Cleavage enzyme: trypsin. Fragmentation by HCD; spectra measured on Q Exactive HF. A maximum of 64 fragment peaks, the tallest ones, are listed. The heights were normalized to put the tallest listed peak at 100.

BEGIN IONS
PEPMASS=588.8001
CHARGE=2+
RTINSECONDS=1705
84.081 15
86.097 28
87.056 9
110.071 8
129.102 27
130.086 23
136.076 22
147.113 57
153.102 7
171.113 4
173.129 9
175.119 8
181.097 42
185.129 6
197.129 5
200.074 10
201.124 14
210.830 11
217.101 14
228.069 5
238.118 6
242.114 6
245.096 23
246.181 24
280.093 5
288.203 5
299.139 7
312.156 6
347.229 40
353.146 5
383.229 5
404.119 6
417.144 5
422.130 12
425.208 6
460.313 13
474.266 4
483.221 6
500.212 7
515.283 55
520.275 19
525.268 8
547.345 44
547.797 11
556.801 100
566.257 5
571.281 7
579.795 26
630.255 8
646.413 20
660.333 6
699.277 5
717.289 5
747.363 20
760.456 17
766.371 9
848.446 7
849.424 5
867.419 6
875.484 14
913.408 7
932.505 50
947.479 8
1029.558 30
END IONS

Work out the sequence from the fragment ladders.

A neutral mass of 1175.586 Da follows from the precursor at m/z 588.8001 with charge 2+.

y-ion ladder, read starting at the C-terminus, from H2O plus a proton (19.018):
y1 147.113: +128.095 = K
y2 246.181: +99.068 = V
y3 347.229: +101.048 = T
y4 460.313: +113.084 = L/I
y5 547.345: +87.032 = S
y6 646.413: +99.068 = V
y7 760.456: +114.043 = N
y8 875.484: +115.028 = D
y9 932.505: +57.021 = G
y10 1029.558: +97.053 = P
From the end of the y ladder to the whole peptide (MH+): 147.03 = M(+15.99)

b ladder, read from the N-terminal end, beginning with a proton (1.007):
b2 245.096: +244.089 = a gap (could be D + E, or M(+15.99) + P, in either order)
b4 417.144: +172.048 = a gap (could be D + G, in either order)
b6 630.255: +213.111 = a gap (could be G + R, or N + V, in either order)
b7 717.289: +87.034 = S

The peptide in the match is M(+15.99)PGDNVSITVK, at 1175.586 Da by calculation. The ladders do not distinguish L from I.

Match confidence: near certain
Explained peaks:
147.113 y1 +K
246.181 y2 +V
347.229 y3 +T
460.313 y4 +I
547.345 y5 +S
646.413 y6 +V
760.456 y7 +N
875.484 y8 +D
932.505 y9 +G
1029.558 y10 +P
515.283 y10++
245.096 b2 +M(+15.99)P
417.144 b4 +GD
630.255 b6 +NV
717.289 b7 +S
129.102 y1-H2O
130.086 y1-NH3
181.097 b2-CH4SO
238.118 b3-CH4SO
353.146 b4-CH4SO
566.257 b6-CH4SO
699.277 b7-H2O
766.371 b8-CH4SO
867.419 b9-CH4SO
913.408 b9-H2O
217.101 a2
556.801 precursor-CH4SO++
579.795 precursor-H2O++
173.129 SI-CO internal
201.124 SI internal
483.221 PGDNV internal
84.081 imm. K-NH3
86.097 imm. L/I
87.056 imm. N